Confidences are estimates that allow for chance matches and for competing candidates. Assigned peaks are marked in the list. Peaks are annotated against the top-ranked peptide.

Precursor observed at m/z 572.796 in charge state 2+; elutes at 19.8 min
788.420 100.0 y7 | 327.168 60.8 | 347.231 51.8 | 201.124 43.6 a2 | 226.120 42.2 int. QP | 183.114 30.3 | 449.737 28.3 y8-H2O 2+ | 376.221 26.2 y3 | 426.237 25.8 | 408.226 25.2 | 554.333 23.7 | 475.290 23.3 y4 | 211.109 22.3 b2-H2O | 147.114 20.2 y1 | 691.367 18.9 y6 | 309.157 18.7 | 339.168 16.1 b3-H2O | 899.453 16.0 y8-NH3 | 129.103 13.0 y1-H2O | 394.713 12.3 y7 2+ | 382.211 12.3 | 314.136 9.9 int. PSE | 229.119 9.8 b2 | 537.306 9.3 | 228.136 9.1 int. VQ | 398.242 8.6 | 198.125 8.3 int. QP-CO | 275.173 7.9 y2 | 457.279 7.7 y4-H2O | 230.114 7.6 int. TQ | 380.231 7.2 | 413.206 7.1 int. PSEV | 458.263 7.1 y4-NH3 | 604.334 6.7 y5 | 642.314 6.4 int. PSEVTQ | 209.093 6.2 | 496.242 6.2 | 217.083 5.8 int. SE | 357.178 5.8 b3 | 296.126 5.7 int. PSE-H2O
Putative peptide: EVQPSEVTQK
Reliability: 99%
Modified residues: none; Elemental formula: C48H81N13O19; Matched intensity: 63%; Cleavages seen: 8 of 9; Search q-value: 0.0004; Protein match: Venom dipeptidyl peptidase 4 (LOC113501552, A0A7E5WD01); Position in protein: 274-283; Organism: Trichoplusia ni; Observed mass: 1143.577 Da; Stretches of unproven order: E1-V2

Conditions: The sample comes from Trichoplusia ni. Cleaved with trypsin. The spectra come from Orbitrap Exploris 480, and fragmentation was by HCD.